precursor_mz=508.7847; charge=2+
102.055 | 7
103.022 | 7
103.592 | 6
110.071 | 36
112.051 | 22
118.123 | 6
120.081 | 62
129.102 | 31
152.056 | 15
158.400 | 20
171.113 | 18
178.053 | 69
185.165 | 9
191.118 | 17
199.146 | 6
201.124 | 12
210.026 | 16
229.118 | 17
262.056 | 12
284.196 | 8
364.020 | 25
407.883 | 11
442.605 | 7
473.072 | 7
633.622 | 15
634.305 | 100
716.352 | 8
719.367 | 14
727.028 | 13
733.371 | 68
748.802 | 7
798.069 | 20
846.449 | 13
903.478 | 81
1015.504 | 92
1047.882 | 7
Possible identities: {"IGLVGEETAK": "highly likely, 90%"}
Formula: C44H77N11O16
Calculated monoisotopic mass: 1015.5550 Da
Precursor mass error: -0.1 ppm
From protein: Biopolymer transport protein ExbD (exbD, P0ABV4)
Protein positions: 130-139
Organism: Escherichia coli
Observed mass: 1015.555 Da
Order not fixed by the main ion series: G5-K10
Peak assignments:
- 102.055: immonium E
- 129.102: y1-H2O
- 171.113: b2
- 201.124: y2-NH3
- 284.196: b3
- 634.305: y6
- 716.352: y7-NH3
- 733.371: y7
- 846.449: y8
- 903.478: y9

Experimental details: The sample was obtained from Escherichia coli. Conditions of this sample: strain: chi1488 (minicell-producing); material: minicells (cell poles); extract: anti-GFP pull-down of MS2-GFP-bound RNA, on-bead tryptic digest. Peptides were produced with trypsin as the protease. Spectra from Q Exactive Plus. Charge deconvolution was applied to those fragments whose charge was readable.